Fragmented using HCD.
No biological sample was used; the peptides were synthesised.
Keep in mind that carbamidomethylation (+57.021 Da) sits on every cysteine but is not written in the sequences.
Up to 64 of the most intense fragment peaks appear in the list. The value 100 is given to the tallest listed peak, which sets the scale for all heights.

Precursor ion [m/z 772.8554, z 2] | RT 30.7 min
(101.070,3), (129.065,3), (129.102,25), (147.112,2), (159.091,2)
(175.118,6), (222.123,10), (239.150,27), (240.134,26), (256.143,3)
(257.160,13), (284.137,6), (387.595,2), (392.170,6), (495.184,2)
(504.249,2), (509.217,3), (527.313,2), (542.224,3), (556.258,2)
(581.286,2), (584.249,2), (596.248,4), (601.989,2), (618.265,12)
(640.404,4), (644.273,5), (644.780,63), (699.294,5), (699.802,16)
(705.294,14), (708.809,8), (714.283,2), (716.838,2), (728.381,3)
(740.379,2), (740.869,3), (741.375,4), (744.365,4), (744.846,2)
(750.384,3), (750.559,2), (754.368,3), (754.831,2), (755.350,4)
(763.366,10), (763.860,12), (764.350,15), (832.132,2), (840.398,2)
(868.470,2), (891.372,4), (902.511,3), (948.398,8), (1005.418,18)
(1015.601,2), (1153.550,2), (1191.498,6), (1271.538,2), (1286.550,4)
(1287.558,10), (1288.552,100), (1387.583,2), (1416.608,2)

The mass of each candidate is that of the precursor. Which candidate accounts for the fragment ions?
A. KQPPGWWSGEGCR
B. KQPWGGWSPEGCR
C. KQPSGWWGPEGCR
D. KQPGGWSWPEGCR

Candidate B.

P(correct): 0.99
Explained peaks:
mz,ion
1288.552,y11
644.780,y11(2+)
239.150,b2-18
240.134,b2-17
1005.418,y9
699.802,y12-18(2+)
764.350,parent-17(2+)
705.294,y6
257.160,b2
618.265,y5
948.398,y8
708.809,y12(2+)
284.137,int(PW)
1191.498,y10
175.118,y1
392.170,y3
596.248,y10(2+)
891.372,y7
256.143,int(PW-28)
101.070,immonium Q
1416.608,y12
1153.550,b10
159.091,immonium W